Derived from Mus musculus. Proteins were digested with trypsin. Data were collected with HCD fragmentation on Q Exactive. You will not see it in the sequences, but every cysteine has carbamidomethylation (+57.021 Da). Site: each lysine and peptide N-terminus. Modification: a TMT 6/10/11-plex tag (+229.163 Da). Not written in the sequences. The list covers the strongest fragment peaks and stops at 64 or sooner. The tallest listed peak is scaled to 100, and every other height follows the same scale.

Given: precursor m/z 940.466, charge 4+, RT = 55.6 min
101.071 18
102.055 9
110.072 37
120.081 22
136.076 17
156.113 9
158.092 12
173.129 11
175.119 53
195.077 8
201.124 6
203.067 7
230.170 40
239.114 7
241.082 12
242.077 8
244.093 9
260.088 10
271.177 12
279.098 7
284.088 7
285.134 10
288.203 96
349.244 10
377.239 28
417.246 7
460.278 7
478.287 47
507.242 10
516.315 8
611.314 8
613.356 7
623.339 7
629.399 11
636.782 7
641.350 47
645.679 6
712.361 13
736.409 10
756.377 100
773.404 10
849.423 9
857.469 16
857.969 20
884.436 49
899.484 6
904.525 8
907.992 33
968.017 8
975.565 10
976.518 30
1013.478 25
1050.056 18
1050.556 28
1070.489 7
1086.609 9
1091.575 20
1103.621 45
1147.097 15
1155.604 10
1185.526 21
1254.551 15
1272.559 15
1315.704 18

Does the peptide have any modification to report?
Yes. On the peptide: oxidation on M12.

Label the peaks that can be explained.
175.119 (y1 +R), 288.203 (y2 +L), 417.246 (y3 +E), 516.315 (y4 +V), 629.399 (y5 +I), 904.525 (y7 +FQ), 975.565 (y8 +A), 1103.621 (y9 +Q), 1315.704 (y11 +PD), 736.409 (y12++ +R), 857.469 (y14++ +LE), 907.992 (y15++ +T), 976.518 (y16++ +H), 1050.056 (y17++ +F), 377.239 (b1 +F), 478.287 (b2 +T), 641.350 (b3 +Y), 756.377 (b4 +D), 884.436 (b5 +Q), 1013.478 (b6 +E), 1185.526 (b8 +GD), 1272.559 (b9 +S), 158.092 (y1-NH3), 271.177 (y2-NH3), 899.484 (y15-NH3++), 968.017 (y16-NH3++), 460.278 (b2-H2O), 623.339 (b3-H2O), 1254.551 (b9-H2O), 349.244 (a1), 613.356 (a3), 173.129 (internal-SL-CO), 201.124 (internal-SL), 203.067 (internal-DS), 239.114 (internal-HT), 242.077 (internal-GDS-H2O), 244.093 (internal-DQ), 260.088 (internal-GDS), 279.098 (internal-YD), 285.134 (internal-FH), 101.071 (Q immonium), 102.055 (E immonium), 110.072 (H immonium), 120.081 (F immonium), 136.076 (Y immonium), 230.170 (intact tag), 857.969 (y14++ 13C), 1050.556 (y17++ 13C)

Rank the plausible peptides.
FTYDQEGDSLQM(+15.99)FHTLERPDQAFQIVELR
Chance of being right: 99%

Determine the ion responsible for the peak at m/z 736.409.
The peak at m/z 736.409 is the ion y12++, which here means the last 12 residues (RPDQAFQIVELR), charge 2+.

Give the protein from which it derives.
SUN domain-containing protein 1 (Sun1, Q9D666), residues 861 to 889.

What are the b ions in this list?
b1, b2, b3, b4, b5, b6, b8 and b9.

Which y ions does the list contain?
y1, y2, y3, y4, y5, y7, y8, y9, y11, y12, y14, y15, y16 and y17.